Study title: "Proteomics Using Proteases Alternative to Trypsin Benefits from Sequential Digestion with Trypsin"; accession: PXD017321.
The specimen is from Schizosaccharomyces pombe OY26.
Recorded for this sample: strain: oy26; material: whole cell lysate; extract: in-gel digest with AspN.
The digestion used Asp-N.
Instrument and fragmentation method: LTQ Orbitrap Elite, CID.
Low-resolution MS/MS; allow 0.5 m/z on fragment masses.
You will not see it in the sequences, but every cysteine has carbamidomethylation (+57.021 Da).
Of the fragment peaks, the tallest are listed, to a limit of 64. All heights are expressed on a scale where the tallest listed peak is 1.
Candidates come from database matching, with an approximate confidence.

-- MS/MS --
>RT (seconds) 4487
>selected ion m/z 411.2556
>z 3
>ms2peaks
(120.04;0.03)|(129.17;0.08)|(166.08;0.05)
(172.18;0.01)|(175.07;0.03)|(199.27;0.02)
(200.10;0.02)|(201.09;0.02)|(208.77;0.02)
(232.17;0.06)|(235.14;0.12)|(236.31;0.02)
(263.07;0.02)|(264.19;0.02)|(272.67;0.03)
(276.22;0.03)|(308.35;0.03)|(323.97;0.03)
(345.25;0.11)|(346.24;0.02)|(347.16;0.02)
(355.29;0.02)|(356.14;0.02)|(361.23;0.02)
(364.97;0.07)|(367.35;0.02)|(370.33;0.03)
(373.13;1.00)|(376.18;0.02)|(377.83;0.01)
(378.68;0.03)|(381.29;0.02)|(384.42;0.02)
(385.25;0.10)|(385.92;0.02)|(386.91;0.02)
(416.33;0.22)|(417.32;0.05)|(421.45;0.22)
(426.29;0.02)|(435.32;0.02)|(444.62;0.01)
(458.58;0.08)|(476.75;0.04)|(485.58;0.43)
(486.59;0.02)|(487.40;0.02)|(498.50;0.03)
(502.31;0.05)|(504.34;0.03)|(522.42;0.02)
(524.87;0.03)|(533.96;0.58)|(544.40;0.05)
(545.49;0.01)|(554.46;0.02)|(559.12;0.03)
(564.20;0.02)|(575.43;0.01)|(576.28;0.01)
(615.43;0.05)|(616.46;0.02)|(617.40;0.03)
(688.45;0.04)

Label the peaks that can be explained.
120.04 imm F, 175.07 y1, 232.17 y2, 235.14 a2, 272.67 y5²⁺, 308.35 y6²⁺, 345.25 y3, 364.97 y7²⁺, 373.13 y10³⁺ or b3-H2O, 416.33 y4, 417.32 y4 iso1, 421.45 y8²⁺, 485.58 y9²⁺, 504.34 b4, 544.40 y5, 545.49 y5 iso1, 615.43 y6, 616.46 y6 iso1, 617.40 b5, 688.45 b6

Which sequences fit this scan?
DFKLIAKALGR [very strong]

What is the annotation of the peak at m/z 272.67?
mz=272.67; ion=y5²⁺; description=the last 5 residues (KALGR), charge 2+